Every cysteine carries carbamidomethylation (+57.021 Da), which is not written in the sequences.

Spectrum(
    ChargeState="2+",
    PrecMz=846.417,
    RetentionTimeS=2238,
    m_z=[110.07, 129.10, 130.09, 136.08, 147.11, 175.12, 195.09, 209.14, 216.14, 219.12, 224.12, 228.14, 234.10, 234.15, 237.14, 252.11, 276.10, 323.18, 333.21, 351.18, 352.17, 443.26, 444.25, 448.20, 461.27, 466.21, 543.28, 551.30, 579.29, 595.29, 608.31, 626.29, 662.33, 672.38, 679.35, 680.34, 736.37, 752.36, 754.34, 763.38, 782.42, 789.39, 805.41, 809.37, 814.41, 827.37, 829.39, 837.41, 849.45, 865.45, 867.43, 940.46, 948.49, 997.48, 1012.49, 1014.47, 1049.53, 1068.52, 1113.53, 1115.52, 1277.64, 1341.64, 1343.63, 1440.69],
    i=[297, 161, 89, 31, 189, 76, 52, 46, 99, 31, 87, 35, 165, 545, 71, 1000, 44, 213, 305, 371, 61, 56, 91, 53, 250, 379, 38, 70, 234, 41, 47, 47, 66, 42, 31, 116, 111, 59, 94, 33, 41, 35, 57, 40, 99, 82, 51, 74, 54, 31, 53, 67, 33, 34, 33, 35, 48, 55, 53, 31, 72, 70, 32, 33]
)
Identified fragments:
147.11 → y(1)
234.15 → y(2)
333.21 → y(3)
461.27 → y(4)
752.36 → y(7)
865.45 → y(8)
1012.49 → y(9)
1113.53 → y(10)
1341.64 → y(12)
789.39 → y(14)^2+
252.11 → b(3)
351.18 → b(4)
466.21 → b(5)
579.29 → b(6)
680.34 → b(7)
827.37 → b(8)
940.46 → b(9)
997.48 → b(10)
1068.52 → b(11)
129.10 → y(1)-H2O
130.09 → y(1)-NH3
216.14 → y(2)-H2O
443.26 → y(4)-H2O
444.25 → y(4)-NH3
948.49 → y(9)-CH4SO
1049.53 → y(10)-CH4SO
1277.64 → y(12)-CH4SO
234.10 → b(3)-H2O
448.20 → b(5)-H2O
662.33 → b(7)-H2O
763.38 → b(8)-CH4SO
809.37 → b(8)-H2O
224.12 → a(3)
323.18 → a(4)
551.30 → a(6)
814.41 → precursor-CH4SO^2+
837.41 → precursor-H2O^2+
195.09 → int. GH
209.14 → int. HV-CO
228.14 → int. QV
237.14 → int. HV
110.07 → H immonium
Shortlist:
- GGHVDLTM[Oxidation]LGAM[Dioxidation]QVSK - 90%
PTMs: oxidation on M8 and dioxidation on M12; Molecular formula: C69H118N20O25S2; Monoisotopic mass: 1690.8018 Da; Intensity explained: 85%; Bonds covered: 14 of 15; Taxon: Homo sapiens; Order not shown by the fragments: none

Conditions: Sample: Homo sapiens. The digesting enzyme was trypsin. Instrument: Q Exactive HF-X, HCD.